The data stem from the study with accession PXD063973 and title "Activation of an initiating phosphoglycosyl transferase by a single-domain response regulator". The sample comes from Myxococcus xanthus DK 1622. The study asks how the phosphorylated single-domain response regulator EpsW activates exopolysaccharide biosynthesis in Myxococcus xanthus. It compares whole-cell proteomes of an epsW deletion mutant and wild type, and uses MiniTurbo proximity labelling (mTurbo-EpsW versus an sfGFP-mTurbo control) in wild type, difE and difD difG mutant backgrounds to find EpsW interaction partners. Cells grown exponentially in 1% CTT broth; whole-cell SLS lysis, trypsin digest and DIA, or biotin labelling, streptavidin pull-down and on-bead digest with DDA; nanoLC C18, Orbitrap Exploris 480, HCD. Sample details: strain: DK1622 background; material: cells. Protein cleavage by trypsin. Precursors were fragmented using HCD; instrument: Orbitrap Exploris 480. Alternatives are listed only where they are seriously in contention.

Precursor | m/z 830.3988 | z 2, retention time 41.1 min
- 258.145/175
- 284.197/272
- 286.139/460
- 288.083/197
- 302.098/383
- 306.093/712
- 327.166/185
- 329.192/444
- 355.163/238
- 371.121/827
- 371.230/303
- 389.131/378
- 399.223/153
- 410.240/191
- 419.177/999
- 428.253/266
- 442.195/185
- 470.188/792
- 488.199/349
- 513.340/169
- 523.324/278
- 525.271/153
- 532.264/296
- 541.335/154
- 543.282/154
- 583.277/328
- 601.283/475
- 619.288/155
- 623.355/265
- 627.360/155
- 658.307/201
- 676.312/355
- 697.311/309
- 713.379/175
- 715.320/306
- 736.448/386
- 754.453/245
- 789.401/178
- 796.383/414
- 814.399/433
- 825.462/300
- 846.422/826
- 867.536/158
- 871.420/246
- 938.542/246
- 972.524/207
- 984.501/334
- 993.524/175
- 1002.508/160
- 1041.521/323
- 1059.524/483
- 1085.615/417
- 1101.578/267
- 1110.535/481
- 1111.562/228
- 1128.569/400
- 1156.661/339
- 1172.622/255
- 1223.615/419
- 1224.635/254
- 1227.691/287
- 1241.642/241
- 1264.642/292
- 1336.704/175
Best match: DEGSVLGGVGLGSLLGDD
Reliability: 90%
Molecular formula: C69H114N18O29
Monoisotopic mass: 1658.7999 Da
Precursor error: -10.2 ppm
Matched intensity: 67%
Backbone bonds with an ion: 13 of 17
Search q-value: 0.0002
Protein's organism: Myxococcus xanthus
Precursor neutral mass: 1658.783 Da
Stretches of unproven order: D1-G3, G16-D18
Peak identities:
- 258.145/175 int. LGS
- 284.197/272 int. LLG
- 286.139/460 int. LGD
- 288.083/197 y3-H2O
- 302.098/383 b3
- 306.093/712 y3
- 327.166/185 unassigned
- 329.192/444 unassigned
- 355.163/238 unassigned
- 371.121/827 b4-H2O
- 371.230/303 int. LGSL
- 389.131/378 b4
- 399.223/153 int. LLGD
- 410.240/191 unassigned
- 419.177/999 y4
- 428.253/266 unassigned
- 442.195/185 unassigned
- 470.188/792 b5-H2O
- 488.199/349 b5
- 513.340/169 unassigned
- 523.324/278 unassigned
- 525.271/153 unassigned
- 532.264/296 y5
- 541.335/154 unassigned
- 543.282/154 unassigned
- 583.277/328 b6-H2O
- 601.283/475 b6
- 619.288/155 y6
- 623.355/265 unassigned
- 627.360/155 unassigned
- 658.307/201 b7
- 676.312/355 y7
- 697.311/309 b8-H2O
- 713.379/175 unassigned
- 715.320/306 b8
- 736.448/386 unassigned
- 754.453/245 unassigned
- 789.401/178 y8
- 796.383/414 b9-H2O
- 814.399/433 b9
- 825.462/300 unassigned
- 846.422/826 y9
- 867.536/158 unassigned
- 871.420/246 b10
- 938.542/246 unassigned
- 972.524/207 unassigned
- 984.501/334 b11
- 993.524/175 unassigned
- 1002.508/160 y11
- 1041.521/323 b12
- 1059.524/483 y12
- 1085.615/417 unassigned
- 1101.578/267 unassigned
- 1110.535/481 b13-H2O
- 1111.562/228 unassigned
- 1128.569/400 b13
- 1156.661/339 unassigned
- 1172.622/255 y13
- 1223.615/419 b14-H2O
- 1224.635/254 unassigned
- 1227.691/287 unassigned
- 1241.642/241 b14
- 1264.642/292 unassigned
- 1336.704/175 b15-H2O